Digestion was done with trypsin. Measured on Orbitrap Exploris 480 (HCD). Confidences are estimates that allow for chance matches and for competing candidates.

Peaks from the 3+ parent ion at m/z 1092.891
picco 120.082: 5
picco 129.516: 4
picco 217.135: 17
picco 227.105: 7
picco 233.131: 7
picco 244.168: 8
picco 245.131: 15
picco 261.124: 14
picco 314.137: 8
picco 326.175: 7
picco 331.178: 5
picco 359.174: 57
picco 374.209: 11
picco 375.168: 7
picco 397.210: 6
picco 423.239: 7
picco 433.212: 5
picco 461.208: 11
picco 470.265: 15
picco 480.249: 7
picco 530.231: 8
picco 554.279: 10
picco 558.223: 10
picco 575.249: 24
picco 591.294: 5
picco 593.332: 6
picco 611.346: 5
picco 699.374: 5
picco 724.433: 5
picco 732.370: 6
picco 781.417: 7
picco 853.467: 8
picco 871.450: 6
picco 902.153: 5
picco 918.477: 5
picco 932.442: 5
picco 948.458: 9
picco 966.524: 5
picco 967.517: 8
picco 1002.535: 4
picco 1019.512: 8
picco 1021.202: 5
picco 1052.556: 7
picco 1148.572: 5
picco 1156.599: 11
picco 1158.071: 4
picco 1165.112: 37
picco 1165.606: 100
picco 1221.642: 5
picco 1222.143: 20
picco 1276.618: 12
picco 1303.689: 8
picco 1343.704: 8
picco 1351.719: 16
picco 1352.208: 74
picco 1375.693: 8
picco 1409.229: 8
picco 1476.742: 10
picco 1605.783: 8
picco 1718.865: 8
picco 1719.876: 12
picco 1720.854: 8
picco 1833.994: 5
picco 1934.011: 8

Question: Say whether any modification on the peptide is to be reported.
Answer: No modification to report.

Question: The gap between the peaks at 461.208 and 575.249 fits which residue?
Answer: Difference 114.041, in line with asparagine (N) (residue mass 114.043).

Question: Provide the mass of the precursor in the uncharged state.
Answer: It comes to 3275.651 Da, via (m/z − 1.00728) × 3.

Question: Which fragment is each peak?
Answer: 423.239 is y3, 554.279 is y4, 781.417 is y6, 918.477 is y7, 1019.512 is y8, 1148.572 is y9, 1276.618 is y10, 1375.693 is y11, 1476.742 is y12, 1605.783 is y13, 1718.865 is y14, 1002.535 is y17++, 1165.112 is y20++, 1221.642 is y21++, 1351.719 is y23++, 314.137 is b3, 461.208 is b4, 575.249 is b5, 948.458 is b8, 1156.599 is y20-NH3++, 558.223 is b5-NH3, 433.212 is a4, 326.175 is internal PEV, 359.174 is internal PFN, 374.209 is internal PYL, 375.168 is internal NPY, 397.210 is internal PEVA, 611.346 is internal PEVATI, 699.374 is internal PYLPEV, 120.082 is imm. F, 1165.606 is y20++ iso1, 1719.876 is y14 iso1

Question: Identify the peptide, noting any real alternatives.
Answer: TDPFNPYLPEVATILETVQETHNIMTFR, probability 0.99

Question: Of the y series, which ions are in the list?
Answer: y3, y4, y6, y7, y8, y9, y10, y11, y12, y13, y14, y17, y20, y21 and y23.

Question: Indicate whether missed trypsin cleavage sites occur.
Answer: Zero.

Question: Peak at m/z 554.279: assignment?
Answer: For m/z 554.279, the assignment is y4: the last 4 residues (MTFR), charge 1+.